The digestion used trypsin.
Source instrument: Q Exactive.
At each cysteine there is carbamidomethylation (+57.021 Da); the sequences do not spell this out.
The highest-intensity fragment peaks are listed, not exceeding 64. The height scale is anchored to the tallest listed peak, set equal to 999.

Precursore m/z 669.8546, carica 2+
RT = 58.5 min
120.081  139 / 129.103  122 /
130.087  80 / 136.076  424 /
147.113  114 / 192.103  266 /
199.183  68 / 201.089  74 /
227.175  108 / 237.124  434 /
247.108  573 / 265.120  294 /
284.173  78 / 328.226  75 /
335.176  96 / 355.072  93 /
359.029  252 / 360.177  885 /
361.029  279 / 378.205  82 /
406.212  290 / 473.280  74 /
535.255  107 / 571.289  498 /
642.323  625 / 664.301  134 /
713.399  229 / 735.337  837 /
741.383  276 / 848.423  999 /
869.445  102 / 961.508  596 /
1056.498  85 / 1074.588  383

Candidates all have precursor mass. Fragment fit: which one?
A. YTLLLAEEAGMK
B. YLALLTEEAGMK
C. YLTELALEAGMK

It is A, YTLLLAEEAGMK. A count of matched b and y ions gives 11 for A, 5 for B and 6 for C.

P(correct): 99%
Fragment annotation: 129.103 [y1-H2O] | 130.087 [y1-NH3] | 136.076 [imm. Y] | 147.113 [y1] | 199.183 [int(LL-CO)] | 201.089 [int(AE)] | 227.175 [int(LL)] | 237.124 [a2] | 247.108 [b2-H2O] | 265.120 [b2] | 328.226 [int(TLL)] | 335.176 [y3] | 378.205 [b3] | 406.212 [y4] | 473.280 [b4-H2O] | 535.255 [y5] | 664.301 [y6] | 735.337 [y7] | 848.423 [y8] | 961.508 [y9] | 1074.588 [y10]